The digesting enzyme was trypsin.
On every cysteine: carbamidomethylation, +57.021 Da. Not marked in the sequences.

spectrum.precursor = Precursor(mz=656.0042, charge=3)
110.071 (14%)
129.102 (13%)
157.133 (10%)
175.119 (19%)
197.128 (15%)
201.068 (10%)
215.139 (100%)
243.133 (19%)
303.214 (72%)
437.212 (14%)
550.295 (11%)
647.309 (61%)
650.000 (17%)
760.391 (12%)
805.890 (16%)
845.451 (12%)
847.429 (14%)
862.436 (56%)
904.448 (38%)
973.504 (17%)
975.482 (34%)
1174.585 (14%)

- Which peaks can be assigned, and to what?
  y1 +R (175.119), y2 +K (303.214), y5 +NDD (647.309), y6 +L (760.391), y7 +S (847.429), y8 +G (904.448), y9 +A (975.482), y11 +AQ (1174.585), y15 2+ (805.890), y16 2+ +L (862.436), b2 +EL (243.133), b8-H2O (845.451), b9-H2O (973.504), a2 (215.139), prec-H2O 3+ (650.000), internal LGEH (437.212), immonium H (110.071)

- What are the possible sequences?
  ELLGEHIAQAGSLNDDKR
P(correct): 0.99